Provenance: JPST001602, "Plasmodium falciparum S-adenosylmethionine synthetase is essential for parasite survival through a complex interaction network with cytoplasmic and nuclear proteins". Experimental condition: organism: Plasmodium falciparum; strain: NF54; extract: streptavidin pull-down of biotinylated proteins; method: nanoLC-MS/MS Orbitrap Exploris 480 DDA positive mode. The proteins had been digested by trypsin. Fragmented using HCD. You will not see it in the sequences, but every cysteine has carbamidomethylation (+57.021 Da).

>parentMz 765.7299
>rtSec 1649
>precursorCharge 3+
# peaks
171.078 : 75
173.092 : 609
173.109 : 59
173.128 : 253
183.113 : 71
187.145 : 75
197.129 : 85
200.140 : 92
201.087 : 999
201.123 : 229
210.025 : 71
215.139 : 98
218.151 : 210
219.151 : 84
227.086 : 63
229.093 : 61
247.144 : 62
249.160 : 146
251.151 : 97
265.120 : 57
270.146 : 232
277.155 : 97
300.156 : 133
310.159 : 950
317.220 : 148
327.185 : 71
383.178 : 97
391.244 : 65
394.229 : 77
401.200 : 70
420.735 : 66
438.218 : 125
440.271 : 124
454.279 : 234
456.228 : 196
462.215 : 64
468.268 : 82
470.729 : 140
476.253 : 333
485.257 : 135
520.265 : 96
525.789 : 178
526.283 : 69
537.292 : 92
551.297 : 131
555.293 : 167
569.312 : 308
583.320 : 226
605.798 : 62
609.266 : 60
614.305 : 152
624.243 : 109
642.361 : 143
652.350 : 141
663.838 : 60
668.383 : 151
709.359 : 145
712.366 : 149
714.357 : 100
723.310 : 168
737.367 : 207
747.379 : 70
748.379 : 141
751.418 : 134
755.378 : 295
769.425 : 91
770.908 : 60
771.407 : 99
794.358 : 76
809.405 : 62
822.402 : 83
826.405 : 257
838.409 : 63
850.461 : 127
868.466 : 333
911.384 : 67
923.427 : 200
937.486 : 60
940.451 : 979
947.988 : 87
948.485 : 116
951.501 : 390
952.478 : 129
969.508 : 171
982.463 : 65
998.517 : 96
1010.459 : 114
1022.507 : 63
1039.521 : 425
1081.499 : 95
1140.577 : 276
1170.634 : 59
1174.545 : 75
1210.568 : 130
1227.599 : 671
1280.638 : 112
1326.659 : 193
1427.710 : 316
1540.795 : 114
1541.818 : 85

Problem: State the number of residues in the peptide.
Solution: A total of 19 residues.

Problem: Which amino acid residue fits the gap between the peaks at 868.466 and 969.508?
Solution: The distance between the peaks is 101.042, which fits the residue mass of threonine (T), 101.048.

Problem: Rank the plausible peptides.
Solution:
1. AEVTK[Biotin]ITVSTVNNEEHVAK (strong, 90%)

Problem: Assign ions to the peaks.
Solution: 173.092 a_2; 187.145 int(IT-CO); 197.129 int(IT-H2O); 200.140 y_2-H2O; 201.087 b_2; 201.123 y_2-NH3; 215.139 int(IT); 218.151 y_2; 229.093 int(NN); 300.156 b_3; 317.220 y_3; 401.200 b_4; 438.218 int(TK[Biotin]-H2O); 440.271 int(K[Biotin]I-CO); 454.279 y_4; 456.228 int(TK[Biotin]); 462.215 y_8-NH3++; 468.268 int(K[Biotin]I); 470.729 y_8++; 476.253 b_7-H2O++; 485.257 b_7++; 520.265 y_9++; 525.789 b_8-H2O++; 526.283 b_8-NH3++; 555.293 int(VTK[Biotin]); 569.312 b_9-H2O++; 583.320 y_5; 605.798 y_11-NH3++; 614.305 y_11++; 663.838 y_12++; 668.383 int(VTK[Biotin]I); 712.366 y_6; 714.357 y_13++; 737.367 b_5-H2O; 755.378 b_5; 770.908 y_14++; 771.407 y_14++ 13C; 826.405 y_7; 850.461 b_6-H2O; 868.466 b_6; 923.427 y_8-NH3; 940.451 y_8; 947.988 y_15++; 948.485 y_15++ 13C; 951.501 b_7-H2O; 952.478 b_7-NH3; 969.508 b_7; 998.517 y_16++; 1022.507 y_9-NH3; 1039.521 y_9; 1140.577 y_10; 1210.568 y_11-NH3; 1227.599 y_11; 1326.659 y_12; 1427.710 y_13; 1540.795 y_14

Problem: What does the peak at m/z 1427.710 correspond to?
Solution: m/z 1427.710, ion y_13, the last 13 residues (TVSTVNNEEHVAK), charge 1+.

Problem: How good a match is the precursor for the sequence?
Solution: Expected m/z 765.7265; deviation +4.5 ppm.

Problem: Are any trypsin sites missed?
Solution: None present.

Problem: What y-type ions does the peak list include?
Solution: y2, y3, y4, y5, y6, y7, y8, y9, y10, y11, y12, y13, y14, y15 and y16.